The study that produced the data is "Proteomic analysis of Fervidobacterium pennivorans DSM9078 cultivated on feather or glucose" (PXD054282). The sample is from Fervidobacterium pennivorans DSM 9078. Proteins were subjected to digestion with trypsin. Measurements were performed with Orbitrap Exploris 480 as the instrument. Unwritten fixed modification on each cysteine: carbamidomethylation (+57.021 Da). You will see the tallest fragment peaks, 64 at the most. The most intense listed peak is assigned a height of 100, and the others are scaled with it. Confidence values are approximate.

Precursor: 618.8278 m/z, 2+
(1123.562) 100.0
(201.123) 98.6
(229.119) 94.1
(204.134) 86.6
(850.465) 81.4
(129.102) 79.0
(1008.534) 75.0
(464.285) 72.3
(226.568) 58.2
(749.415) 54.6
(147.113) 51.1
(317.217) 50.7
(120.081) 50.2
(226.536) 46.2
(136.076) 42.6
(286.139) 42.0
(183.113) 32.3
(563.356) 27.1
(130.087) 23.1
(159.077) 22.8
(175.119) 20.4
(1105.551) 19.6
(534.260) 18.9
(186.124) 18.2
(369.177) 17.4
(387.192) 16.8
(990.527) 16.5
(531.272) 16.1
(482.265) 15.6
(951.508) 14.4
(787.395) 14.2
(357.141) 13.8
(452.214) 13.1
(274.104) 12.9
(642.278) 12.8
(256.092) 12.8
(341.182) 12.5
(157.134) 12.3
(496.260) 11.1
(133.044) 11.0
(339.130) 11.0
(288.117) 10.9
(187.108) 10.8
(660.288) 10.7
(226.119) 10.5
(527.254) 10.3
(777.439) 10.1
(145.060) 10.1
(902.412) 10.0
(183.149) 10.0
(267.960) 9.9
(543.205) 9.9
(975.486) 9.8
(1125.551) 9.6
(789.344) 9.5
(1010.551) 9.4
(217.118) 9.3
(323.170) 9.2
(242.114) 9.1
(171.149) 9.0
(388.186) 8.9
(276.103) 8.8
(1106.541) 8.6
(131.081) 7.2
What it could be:
1) IDGTTGEVFLGK, very strong
Formula: C55H89N13O19; Monoisotopic mass: 1235.6398 Da; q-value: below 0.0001; Observed mass: 1235.641 Da; Cleavage: one end was not made by the enzyme; Order not fixed by the main ion series: G6-E7
Assignments: 147.11 is y1; 204.13 is y2; 317.22 is y3; 464.29 is y4; 563.36 is y5; 749.42 is y7; 850.47 is y8; 951.51 is y9; 1008.53 is y10; 1123.56 is y11; 229.12 is b2; 286.14 is b3; 387.19 is b4; 129.10 is y1-H2O; 130.09 is y1-NH3; 186.12 is y2-H2O; 187.11 is y2-NH3; 990.53 is y10-H2O; 496.26 is y10-NH3 2+; 1105.55 is y11-H2O; 1106.54 is y11-NH3; 369.18 is b4-H2O; 902.41 is b9-H2O; 201.12 is a2; 131.08 is internal GT-CO; 159.08 is internal GT; 256.09 is internal DGT-H2O; 274.10 is internal DGT; 288.12 is internal TGE; 120.08 is Imm-F